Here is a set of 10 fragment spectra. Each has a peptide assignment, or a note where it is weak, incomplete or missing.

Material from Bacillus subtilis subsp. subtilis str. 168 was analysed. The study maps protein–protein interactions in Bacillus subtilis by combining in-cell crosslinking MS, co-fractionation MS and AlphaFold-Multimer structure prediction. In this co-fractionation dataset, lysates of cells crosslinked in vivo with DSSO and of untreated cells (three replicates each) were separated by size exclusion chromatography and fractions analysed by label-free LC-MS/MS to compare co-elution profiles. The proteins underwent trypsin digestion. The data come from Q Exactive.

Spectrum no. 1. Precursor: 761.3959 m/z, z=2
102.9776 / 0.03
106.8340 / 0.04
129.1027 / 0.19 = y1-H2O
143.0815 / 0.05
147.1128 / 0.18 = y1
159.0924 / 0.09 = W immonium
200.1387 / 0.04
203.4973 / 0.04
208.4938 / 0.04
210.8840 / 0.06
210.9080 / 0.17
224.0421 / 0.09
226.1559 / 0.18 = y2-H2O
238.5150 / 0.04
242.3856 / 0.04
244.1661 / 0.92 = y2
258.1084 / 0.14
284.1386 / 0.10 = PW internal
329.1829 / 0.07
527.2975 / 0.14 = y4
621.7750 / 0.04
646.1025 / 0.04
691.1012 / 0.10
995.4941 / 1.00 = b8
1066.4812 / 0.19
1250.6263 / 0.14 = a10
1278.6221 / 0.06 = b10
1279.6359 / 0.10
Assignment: RVYLNFSDPWPK [high]

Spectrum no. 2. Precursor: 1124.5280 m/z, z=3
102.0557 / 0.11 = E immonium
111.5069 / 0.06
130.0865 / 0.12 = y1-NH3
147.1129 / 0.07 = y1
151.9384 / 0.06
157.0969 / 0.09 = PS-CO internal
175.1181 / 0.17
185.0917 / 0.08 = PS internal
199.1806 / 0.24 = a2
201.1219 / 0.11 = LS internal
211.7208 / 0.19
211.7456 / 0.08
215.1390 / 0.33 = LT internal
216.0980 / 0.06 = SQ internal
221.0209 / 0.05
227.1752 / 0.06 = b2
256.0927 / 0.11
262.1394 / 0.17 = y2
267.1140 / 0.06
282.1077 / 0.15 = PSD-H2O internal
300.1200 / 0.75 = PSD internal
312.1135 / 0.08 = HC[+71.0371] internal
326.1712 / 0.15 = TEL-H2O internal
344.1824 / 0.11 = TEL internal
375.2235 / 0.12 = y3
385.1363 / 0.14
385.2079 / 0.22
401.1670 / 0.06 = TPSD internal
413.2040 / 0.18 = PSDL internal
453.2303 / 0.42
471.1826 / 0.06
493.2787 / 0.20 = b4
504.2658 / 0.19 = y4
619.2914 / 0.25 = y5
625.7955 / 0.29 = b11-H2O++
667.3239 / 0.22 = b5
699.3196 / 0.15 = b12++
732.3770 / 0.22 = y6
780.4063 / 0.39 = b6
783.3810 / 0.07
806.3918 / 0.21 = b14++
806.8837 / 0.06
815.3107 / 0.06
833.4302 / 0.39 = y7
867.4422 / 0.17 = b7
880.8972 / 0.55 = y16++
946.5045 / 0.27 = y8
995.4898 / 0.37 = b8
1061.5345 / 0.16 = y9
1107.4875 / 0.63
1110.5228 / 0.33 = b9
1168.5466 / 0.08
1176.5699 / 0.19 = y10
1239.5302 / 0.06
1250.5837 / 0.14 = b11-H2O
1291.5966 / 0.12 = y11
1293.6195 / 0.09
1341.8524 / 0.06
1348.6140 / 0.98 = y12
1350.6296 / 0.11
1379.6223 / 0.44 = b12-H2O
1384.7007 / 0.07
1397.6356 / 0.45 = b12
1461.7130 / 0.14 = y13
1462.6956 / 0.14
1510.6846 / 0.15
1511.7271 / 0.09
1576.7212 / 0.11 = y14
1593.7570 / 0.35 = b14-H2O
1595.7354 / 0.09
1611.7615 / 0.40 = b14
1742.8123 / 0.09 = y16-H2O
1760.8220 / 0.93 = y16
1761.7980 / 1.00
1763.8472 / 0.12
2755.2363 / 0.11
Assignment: IIEHC[+71.0371]LSQDGTELTPSDLGDDDLTLDELDK [high]

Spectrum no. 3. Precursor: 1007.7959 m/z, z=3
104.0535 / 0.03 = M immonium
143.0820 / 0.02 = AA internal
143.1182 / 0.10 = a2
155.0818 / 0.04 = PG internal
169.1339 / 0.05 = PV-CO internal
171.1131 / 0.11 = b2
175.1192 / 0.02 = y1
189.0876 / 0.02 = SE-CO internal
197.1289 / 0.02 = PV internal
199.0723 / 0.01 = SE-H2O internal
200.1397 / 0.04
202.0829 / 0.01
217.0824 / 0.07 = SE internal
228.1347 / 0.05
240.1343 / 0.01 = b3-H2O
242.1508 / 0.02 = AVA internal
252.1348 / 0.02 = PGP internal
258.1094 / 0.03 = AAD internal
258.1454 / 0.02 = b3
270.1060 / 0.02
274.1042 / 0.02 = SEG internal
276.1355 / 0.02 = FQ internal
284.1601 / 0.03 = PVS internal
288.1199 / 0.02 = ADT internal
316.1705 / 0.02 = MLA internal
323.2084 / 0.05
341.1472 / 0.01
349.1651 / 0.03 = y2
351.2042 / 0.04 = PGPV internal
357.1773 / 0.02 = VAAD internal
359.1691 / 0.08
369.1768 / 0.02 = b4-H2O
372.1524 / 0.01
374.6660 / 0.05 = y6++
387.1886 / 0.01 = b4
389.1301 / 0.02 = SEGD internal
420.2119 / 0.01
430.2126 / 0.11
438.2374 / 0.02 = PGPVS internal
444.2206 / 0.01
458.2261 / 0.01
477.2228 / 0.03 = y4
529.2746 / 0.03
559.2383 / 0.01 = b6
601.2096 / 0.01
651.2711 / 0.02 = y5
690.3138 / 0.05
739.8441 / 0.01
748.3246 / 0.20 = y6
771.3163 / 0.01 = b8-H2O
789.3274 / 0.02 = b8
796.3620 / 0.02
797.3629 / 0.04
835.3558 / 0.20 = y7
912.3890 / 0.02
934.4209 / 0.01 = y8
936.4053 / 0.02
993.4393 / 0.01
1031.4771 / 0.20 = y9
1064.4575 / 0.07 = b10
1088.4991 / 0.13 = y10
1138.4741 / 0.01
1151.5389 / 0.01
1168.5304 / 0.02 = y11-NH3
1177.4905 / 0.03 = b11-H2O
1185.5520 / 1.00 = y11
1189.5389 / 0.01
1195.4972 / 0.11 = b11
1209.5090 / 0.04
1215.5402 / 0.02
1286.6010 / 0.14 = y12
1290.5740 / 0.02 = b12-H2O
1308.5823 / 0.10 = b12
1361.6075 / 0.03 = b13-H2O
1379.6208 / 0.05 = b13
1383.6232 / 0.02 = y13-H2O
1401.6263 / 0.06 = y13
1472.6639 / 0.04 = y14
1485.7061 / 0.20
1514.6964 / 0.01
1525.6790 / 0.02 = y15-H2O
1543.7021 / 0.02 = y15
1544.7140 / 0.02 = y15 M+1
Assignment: AVSEGDTEFQMLAVAADTPGPVSPC[+71.0371]GAC[+71.0371]R [high]

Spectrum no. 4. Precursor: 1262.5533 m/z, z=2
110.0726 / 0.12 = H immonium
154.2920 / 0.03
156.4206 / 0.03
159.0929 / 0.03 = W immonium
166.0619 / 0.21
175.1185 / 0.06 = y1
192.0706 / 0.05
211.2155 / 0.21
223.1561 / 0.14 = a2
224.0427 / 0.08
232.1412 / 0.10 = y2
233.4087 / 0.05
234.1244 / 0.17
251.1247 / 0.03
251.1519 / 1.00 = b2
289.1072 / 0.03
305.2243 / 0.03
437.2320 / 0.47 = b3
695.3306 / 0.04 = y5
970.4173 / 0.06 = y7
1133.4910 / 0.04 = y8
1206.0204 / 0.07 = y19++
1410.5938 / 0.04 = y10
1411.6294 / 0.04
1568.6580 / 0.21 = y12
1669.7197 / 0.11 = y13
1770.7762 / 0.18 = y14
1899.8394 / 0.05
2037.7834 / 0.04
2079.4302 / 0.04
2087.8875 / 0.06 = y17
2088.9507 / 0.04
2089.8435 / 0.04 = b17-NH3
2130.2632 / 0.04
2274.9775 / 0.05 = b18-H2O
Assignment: LHWSTETTGTNYYTC[+71.0371]NYWGR [high]

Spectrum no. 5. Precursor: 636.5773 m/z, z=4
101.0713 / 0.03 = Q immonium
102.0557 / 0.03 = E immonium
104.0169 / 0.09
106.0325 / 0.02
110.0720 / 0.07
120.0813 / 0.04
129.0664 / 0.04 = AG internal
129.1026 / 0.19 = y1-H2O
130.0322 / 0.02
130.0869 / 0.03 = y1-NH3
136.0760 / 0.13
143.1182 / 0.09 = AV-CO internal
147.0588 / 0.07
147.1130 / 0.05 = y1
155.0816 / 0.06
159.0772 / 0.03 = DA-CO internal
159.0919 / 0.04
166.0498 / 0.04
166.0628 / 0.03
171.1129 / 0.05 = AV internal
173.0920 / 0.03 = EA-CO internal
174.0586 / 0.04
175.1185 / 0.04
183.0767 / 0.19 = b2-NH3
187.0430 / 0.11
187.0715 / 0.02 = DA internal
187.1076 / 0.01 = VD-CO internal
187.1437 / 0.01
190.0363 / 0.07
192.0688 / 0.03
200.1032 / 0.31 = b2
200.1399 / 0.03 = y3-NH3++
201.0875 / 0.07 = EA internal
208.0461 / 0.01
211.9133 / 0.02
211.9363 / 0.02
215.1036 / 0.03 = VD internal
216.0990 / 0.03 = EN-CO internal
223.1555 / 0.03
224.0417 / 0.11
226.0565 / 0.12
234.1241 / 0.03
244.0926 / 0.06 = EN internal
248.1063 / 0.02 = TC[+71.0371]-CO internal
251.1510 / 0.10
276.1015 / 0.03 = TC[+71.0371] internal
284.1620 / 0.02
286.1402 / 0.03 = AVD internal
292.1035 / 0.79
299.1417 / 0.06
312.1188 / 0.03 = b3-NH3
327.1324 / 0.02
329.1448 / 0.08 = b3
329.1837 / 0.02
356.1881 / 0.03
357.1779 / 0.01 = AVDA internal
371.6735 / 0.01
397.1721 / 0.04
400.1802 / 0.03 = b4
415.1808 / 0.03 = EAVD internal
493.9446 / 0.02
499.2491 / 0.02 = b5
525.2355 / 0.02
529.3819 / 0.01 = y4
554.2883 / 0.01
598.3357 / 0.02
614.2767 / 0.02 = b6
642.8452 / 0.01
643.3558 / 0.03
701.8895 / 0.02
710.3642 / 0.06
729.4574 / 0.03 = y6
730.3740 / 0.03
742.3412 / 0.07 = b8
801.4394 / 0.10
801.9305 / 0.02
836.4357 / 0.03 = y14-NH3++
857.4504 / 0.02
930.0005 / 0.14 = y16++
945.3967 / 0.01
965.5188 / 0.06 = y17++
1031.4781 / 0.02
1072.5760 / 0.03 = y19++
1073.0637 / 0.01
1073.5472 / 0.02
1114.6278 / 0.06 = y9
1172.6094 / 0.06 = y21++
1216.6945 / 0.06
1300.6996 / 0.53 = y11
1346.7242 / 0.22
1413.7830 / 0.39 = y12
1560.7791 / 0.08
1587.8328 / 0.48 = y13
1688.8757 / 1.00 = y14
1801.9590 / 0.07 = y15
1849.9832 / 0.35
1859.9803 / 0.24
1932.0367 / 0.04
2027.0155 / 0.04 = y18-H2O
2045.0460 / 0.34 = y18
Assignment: AQEAVDAGITC[+71.0371]LGENRDAELLRK [high]

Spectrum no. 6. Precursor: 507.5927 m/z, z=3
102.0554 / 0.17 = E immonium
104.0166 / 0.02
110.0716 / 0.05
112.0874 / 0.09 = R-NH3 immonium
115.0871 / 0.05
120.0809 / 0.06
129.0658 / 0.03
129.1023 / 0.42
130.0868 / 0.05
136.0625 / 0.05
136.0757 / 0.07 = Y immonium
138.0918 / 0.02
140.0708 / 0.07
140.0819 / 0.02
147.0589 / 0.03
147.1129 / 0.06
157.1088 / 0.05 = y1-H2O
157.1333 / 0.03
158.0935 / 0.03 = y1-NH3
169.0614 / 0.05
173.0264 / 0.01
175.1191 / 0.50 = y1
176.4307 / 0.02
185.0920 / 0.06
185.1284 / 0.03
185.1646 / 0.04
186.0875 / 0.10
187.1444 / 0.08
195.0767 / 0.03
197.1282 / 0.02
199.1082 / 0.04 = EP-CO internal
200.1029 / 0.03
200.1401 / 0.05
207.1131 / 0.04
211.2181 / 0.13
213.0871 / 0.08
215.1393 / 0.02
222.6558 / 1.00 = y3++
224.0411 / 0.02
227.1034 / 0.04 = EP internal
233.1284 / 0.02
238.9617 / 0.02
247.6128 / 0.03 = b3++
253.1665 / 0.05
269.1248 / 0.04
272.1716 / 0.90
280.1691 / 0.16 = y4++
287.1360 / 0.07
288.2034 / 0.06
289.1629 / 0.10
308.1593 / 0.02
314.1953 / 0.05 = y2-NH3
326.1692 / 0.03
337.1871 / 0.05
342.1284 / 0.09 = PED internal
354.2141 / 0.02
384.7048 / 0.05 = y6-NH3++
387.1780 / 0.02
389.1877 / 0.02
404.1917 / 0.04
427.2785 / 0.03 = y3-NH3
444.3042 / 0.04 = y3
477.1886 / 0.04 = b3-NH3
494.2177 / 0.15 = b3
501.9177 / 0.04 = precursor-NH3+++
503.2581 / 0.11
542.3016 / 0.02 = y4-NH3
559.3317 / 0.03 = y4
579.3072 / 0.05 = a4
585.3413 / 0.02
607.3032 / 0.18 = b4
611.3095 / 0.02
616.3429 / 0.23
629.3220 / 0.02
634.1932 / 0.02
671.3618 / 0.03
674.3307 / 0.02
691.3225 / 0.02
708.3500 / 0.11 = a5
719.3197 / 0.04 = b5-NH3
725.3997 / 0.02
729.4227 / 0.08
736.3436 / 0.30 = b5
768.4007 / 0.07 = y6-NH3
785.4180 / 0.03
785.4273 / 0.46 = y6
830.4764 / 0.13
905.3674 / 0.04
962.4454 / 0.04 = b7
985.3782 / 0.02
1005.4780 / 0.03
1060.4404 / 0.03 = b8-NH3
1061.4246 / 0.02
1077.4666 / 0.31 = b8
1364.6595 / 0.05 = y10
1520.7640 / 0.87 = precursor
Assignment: RYC[+71.0371]LEPEDIRR [high]

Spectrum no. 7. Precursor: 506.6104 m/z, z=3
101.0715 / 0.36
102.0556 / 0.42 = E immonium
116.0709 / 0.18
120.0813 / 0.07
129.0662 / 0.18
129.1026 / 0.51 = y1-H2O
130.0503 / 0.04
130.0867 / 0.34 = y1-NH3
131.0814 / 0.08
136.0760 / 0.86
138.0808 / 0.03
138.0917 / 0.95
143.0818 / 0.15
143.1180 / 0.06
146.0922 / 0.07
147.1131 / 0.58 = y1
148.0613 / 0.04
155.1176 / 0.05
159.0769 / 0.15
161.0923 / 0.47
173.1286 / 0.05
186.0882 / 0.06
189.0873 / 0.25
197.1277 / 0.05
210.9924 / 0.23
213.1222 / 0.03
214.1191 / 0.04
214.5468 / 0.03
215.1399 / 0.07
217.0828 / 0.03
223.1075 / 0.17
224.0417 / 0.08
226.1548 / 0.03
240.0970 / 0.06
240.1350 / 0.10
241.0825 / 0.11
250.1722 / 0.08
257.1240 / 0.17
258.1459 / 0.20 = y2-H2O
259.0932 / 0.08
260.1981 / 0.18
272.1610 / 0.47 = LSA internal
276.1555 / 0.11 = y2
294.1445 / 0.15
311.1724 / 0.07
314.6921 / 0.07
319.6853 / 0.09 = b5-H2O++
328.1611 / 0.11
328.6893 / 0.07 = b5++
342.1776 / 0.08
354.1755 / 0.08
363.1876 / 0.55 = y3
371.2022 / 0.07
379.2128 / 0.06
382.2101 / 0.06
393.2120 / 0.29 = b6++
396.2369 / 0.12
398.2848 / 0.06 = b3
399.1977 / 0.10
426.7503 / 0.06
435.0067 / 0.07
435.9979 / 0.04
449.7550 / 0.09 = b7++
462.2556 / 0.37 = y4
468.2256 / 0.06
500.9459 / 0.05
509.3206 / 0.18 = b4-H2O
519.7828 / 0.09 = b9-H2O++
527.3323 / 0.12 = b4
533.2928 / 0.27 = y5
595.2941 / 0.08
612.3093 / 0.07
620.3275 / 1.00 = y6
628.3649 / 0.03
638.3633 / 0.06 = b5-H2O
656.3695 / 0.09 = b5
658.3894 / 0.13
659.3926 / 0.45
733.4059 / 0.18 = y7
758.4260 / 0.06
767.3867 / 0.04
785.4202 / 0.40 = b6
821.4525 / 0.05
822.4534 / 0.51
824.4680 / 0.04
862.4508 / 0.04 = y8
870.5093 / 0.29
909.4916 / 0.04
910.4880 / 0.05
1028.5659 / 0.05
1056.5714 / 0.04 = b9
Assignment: RKLEEELSAVSEK [very high]

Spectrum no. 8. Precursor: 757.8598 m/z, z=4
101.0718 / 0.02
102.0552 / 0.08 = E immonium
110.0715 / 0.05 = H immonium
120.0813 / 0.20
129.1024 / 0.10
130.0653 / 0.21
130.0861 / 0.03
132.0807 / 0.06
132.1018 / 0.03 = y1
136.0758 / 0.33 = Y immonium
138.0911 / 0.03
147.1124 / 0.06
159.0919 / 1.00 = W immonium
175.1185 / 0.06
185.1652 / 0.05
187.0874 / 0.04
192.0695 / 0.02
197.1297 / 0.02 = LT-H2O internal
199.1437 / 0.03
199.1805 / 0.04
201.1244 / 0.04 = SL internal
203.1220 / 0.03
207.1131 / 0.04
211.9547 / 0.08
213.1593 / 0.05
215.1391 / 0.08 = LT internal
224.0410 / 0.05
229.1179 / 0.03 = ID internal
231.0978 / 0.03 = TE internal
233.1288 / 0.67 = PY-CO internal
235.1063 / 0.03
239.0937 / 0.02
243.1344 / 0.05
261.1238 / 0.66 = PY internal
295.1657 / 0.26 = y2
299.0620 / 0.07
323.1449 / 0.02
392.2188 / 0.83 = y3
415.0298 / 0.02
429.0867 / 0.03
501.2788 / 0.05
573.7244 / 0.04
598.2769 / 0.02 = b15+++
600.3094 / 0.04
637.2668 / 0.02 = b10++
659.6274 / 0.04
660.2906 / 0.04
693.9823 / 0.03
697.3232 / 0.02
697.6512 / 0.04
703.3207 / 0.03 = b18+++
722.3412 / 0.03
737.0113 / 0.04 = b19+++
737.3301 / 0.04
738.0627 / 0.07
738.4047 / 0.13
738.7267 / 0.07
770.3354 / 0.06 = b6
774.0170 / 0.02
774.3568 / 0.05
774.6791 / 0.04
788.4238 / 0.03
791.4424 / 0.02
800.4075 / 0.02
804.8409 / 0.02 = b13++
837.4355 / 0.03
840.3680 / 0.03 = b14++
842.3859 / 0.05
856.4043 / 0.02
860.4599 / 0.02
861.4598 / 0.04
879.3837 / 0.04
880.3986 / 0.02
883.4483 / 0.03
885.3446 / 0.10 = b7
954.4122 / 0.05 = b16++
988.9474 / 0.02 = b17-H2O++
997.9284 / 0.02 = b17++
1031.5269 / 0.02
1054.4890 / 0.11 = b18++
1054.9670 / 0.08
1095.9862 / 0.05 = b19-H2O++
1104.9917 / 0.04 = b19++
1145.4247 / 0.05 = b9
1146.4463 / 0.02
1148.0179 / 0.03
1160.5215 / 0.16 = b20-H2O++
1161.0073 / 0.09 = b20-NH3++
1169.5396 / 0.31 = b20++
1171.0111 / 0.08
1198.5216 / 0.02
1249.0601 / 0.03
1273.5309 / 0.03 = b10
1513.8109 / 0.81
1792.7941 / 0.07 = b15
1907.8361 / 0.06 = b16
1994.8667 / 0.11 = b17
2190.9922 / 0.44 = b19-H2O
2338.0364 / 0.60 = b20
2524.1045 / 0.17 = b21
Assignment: REHMTDDMEKPTHAIDSLTEWIPYI [very high]

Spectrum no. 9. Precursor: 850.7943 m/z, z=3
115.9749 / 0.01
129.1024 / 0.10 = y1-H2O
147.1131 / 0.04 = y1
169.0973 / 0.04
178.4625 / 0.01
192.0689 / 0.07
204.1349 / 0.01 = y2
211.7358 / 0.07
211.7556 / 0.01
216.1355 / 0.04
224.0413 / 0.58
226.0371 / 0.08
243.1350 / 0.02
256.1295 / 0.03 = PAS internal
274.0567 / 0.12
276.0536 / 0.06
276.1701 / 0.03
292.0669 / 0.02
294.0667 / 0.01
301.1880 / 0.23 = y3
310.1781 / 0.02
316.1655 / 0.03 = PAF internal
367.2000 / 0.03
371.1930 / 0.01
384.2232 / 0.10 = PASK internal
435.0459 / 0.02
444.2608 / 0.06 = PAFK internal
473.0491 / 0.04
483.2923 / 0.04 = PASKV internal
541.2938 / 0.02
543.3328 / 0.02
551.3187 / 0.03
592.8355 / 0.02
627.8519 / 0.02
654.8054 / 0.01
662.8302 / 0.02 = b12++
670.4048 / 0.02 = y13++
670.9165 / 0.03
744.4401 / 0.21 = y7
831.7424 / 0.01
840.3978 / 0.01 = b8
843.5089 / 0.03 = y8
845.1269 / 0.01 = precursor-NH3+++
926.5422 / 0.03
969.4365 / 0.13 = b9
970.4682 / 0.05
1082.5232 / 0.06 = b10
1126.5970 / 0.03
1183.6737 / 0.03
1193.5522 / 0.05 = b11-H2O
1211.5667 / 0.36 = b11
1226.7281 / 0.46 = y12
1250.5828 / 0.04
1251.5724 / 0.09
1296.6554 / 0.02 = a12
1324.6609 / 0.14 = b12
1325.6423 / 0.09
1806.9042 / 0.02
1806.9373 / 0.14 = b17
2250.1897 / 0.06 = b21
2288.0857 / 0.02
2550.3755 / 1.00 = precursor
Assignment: GRNPQTGEEIEIPASKVPAFKPGK [high]

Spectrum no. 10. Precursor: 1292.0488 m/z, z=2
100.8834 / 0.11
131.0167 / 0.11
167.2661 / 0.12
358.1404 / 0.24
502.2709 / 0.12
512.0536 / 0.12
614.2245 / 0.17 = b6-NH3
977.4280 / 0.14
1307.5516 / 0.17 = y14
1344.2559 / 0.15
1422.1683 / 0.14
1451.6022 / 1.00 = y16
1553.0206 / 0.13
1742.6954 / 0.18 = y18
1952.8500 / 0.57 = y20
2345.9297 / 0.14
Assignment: AMNQDAPIYQGSGGGSAASNDDEEAK [low]